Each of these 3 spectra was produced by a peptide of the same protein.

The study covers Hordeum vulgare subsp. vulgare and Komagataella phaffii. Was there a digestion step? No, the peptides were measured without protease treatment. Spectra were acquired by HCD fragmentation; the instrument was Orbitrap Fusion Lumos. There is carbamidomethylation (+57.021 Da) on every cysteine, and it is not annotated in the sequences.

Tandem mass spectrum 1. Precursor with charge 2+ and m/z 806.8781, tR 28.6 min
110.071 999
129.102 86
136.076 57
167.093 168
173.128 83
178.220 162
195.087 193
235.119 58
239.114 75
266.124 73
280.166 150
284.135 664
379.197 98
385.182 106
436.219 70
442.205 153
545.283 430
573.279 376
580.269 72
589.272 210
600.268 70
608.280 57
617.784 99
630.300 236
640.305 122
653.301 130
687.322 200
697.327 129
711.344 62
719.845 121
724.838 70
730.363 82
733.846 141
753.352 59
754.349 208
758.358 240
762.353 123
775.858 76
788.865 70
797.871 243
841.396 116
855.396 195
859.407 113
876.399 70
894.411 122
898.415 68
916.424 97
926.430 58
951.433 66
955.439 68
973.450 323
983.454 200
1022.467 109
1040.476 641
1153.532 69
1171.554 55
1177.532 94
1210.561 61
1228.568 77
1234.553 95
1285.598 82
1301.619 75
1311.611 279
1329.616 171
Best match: [Gln->pyro-Glu]-QPVAGHGGATGGPTGTHGA (secure, 99%)
Interpreted peaks: 110.071 immonium H, 167.093 int. GH-CO, 195.087 int. GH, 239.114 int. TH, 266.124 y3-H2O, 280.166 a3, 284.135 y3, 379.197 b4, 385.182 y4, 436.219 b5, 442.205 y5, 545.283 a6, 573.279 b6, 580.269 y14-H2O^2+, 589.272 y14^2+, 617.784 y15^2+, 630.300 b7, 640.305 y7, 653.301 y16^2+, 687.322 b8, 697.327 y8, 724.838 b17-H2O^2+, 730.363 a9, 733.846 b17^2+, 753.352 b18-H2O^2+, 754.349 y9, 758.358 b9, 762.353 b18^2+, 797.871 precursor-H2O^2+, 841.396 b10-H2O, 855.396 y10, 859.407 b10, 898.415 b11-H2O, 916.424 b11, 926.430 y11, 955.439 b12-H2O, 973.450 b12, 983.454 y12, 1022.467 y13-H2O, 1040.476 y13, 1153.532 b14-H2O, 1171.554 b14, 1177.532 y14, 1210.561 b15-H2O, 1228.568 b15, 1234.553 y15, 1301.619 a16, 1311.611 b16-H2O, 1329.616 b16

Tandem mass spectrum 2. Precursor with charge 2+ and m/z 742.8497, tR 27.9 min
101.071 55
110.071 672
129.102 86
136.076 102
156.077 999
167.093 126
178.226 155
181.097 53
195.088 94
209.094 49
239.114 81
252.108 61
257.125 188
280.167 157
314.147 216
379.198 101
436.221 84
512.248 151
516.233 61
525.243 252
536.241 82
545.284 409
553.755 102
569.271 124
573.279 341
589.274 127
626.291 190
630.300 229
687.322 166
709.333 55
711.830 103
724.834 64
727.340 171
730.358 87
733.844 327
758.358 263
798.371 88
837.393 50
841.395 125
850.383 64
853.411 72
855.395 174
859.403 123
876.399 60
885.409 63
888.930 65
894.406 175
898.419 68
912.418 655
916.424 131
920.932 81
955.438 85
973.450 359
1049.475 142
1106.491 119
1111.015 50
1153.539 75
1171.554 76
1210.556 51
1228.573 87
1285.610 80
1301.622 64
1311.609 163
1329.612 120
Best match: [Gln->pyro-Glu]-QPVAGHGGATGGPTGTH (secure, 99%)
Interpreted peaks: 101.071 immonium Q, 110.071 immonium H, 156.077 y1, 167.093 int. GH-CO, 181.097 a2, 195.088 int. GH, 209.094 b2, 239.114 y2-H2O, 252.108 int. GHG, 257.125 y2, 280.167 a3, 314.147 y3, 379.198 b4, 436.221 b5, 512.248 y5, 516.233 y12-H2O^2+, 525.243 y12^2+, 545.284 a6, 553.755 y13^2+, 569.271 y6, 573.279 b6, 589.274 y14^2+, 626.291 y7, 630.300 b7, 687.322 b8, 709.333 y8-H2O, 727.340 y8, 733.844 precursor-H2O^2+, 758.358 b9, 798.371 y9, 837.393 y10-H2O, 841.395 b10-H2O, 855.395 y10, 859.403 b10, 894.406 y11-H2O, 898.419 b11-H2O, 912.418 y11, 916.424 b11, 955.438 b12-H2O, 973.450 b12, 1049.475 y12, 1106.491 y13, 1153.539 b14-H2O, 1171.554 b14, 1210.556 b15-H2O, 1228.573 b15, 1301.622 a16, 1311.609 b16-H2O, 1329.612 b16

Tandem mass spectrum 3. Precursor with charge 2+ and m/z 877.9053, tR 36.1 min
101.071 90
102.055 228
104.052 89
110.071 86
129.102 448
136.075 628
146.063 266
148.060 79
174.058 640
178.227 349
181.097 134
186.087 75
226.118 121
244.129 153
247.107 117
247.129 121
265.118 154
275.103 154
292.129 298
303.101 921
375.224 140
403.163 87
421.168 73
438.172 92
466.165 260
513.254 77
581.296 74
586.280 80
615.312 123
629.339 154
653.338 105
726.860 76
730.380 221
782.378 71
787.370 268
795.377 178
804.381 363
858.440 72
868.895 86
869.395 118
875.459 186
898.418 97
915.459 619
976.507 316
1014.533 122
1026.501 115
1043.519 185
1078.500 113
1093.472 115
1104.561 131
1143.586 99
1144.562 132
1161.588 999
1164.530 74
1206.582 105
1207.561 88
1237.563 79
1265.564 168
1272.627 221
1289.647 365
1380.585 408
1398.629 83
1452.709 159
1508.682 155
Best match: [Acetyl]-MEYQGQTGRATDKVE (secure, 99%)
Interpreted peaks: 101.071 immonium Q, 102.055 immonium E, 104.052 immonium M, 136.075 immonium Y, 146.063 a1, 148.060 y1, 174.058 b1, 186.087 int. QG, 244.129 int. DK, 247.129 y2, 275.103 a2, 292.129 int. YQ, 303.101 b2, 375.224 y3, 438.172 a3, 466.165 b3, 581.296 y11^2+, 726.860 y13^2+, 782.378 y14-H2O^2+, 795.377 b14-H2O^2+, 804.381 b14^2+, 858.440 y8-NH3, 868.895 precursor-H2O^2+, 869.395 precursor-NH3^2+, 875.459 y8, 976.507 y9, 1093.472 b9, 1104.561 y10, 1143.586 y11-H2O, 1144.562 y11-NH3, 1161.588 y11, 1237.563 a11, 1265.564 b11, 1272.627 y12-NH3, 1289.647 y12, 1380.585 b12, 1452.709 y13, 1508.682 b13

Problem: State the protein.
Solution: Dehydrin (LOC123452064, A0A287S8C1, Hordeum vulgare).

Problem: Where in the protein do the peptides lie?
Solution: MEYQGQTGRATDKVE (1-15), QPVAGHGGATGGPTGTH (19-35), QPVAGHGGATGGPTGTHGA (19-37).

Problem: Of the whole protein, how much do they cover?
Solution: 24% (34 of 141 residues).